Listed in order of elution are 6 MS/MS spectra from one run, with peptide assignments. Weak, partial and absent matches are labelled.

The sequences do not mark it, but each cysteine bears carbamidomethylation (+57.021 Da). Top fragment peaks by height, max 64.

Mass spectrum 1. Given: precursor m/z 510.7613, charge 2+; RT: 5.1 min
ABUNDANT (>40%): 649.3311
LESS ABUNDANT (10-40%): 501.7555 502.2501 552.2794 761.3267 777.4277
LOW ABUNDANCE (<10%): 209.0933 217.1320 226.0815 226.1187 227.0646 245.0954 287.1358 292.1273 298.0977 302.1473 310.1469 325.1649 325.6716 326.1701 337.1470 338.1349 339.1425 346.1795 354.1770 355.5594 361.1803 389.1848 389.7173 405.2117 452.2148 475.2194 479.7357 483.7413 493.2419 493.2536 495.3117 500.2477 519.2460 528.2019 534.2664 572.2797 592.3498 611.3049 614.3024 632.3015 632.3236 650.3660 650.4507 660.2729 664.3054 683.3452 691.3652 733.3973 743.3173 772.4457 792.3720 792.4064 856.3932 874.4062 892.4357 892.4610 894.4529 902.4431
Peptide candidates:
#1 QDKPFTER: 95%
Theoretical neutral mass: 1019.5036 Da | Precursor error: +4.3 ppm | Share of listed intensity explained: 69%
Fragment assignments: 226.08 [b(2)-18], 226.12 [b(4)-18(2+)], 227.06 [b(2)-17], 287.14 [y(2)-17], 325.16 [y(5)(2+)], 346.18 [internal PFT], 354.18 [b(3)-18], 405.21 [y(3)], 452.21 [b(4)-17], 475.22 [internal PFTE], 501.76 [p-18(2+)], 502.25 [p-17(2+)], 534.27 [y(4)-18], 552.28 [y(4)], 632.30 [y(5)-17], 649.33 [y(5)], 777.43 [y(6)], 892.46 [y(7)]

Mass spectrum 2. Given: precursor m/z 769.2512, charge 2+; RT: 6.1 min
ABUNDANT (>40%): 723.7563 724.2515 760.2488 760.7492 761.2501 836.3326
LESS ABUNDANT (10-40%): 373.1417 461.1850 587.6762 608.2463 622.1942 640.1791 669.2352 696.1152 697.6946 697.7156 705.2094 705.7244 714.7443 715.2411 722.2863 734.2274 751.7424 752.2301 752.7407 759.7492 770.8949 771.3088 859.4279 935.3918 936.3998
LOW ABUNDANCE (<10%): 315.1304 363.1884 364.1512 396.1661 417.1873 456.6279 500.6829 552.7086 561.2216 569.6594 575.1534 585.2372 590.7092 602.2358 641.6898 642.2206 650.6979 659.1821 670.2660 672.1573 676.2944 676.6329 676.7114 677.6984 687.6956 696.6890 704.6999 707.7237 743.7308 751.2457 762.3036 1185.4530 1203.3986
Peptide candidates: no peptide assigned

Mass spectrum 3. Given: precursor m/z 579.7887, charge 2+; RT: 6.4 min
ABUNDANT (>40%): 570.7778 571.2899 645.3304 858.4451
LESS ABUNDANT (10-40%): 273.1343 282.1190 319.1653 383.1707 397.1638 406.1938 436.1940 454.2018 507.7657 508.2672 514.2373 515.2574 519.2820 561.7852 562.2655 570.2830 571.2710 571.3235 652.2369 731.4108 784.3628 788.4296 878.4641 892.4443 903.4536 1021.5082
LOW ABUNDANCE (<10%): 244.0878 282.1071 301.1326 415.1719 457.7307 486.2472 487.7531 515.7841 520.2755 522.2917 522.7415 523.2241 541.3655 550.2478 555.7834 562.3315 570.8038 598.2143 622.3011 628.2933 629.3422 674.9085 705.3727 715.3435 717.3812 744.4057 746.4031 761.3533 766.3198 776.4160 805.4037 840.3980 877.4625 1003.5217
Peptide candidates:
#1 HYNVPQGSTR: 65%
Fragment assignments: 273.13 [a(2)], 301.13 [b(2)], 397.16 [b(3)-18], 415.17 [b(3)], 486.25 [a(4)], 514.24 [b(4)], 570.78 [p-18(2+)], 571.27 [p-17(2+)], 628.29 [y(6)-17], 645.33 [y(6)], 744.41 [y(7)], 858.45 [y(8)], 1021.51 [y(9)]

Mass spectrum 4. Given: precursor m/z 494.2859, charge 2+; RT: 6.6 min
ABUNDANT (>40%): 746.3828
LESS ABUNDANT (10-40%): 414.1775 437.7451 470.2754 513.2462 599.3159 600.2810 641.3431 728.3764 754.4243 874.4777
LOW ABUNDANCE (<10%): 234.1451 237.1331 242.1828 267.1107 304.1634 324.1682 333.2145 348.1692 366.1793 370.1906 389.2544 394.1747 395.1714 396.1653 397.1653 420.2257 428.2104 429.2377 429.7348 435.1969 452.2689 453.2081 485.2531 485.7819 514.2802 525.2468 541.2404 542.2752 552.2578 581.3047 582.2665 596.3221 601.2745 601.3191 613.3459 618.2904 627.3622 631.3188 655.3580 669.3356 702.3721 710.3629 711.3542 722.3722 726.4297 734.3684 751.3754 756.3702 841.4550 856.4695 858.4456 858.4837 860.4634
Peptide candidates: unassigned

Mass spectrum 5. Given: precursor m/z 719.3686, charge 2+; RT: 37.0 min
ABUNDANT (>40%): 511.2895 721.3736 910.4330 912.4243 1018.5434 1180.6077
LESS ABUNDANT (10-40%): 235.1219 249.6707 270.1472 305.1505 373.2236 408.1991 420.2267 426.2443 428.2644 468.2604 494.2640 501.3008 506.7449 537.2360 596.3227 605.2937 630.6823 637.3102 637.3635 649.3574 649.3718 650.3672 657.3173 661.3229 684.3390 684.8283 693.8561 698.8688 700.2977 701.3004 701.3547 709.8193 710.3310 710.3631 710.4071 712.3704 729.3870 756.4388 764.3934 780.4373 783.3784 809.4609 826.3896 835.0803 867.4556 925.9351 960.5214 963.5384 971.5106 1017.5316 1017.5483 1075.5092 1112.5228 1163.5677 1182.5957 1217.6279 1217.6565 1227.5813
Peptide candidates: not identified
Several fragments fit a peptide of similar m/z: KQYGPVDLYPTR, 2+, precursor 718.88. Ions: 420.23 [b(3)], 764.39 [y(6)], 960.52 [y(8)], 1017.53 [y(9)], 1180.61 [y(10)]

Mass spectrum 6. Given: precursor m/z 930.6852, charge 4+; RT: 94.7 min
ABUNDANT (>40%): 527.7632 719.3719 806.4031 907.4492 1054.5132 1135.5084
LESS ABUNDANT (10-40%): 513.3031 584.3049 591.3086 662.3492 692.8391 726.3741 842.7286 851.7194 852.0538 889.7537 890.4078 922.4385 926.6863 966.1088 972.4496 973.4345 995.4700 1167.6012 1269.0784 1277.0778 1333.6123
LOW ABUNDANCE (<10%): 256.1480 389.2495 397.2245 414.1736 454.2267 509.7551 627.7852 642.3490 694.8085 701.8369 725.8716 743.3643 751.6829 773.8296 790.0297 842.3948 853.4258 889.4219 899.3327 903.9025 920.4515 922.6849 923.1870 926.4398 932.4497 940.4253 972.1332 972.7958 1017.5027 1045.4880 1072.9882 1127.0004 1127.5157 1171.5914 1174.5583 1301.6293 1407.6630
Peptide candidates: none found

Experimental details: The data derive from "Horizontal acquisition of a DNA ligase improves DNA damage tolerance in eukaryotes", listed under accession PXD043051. The sample was taken from Adineta vaga. Digest: trypsin. The instrument was timsTOF Pro.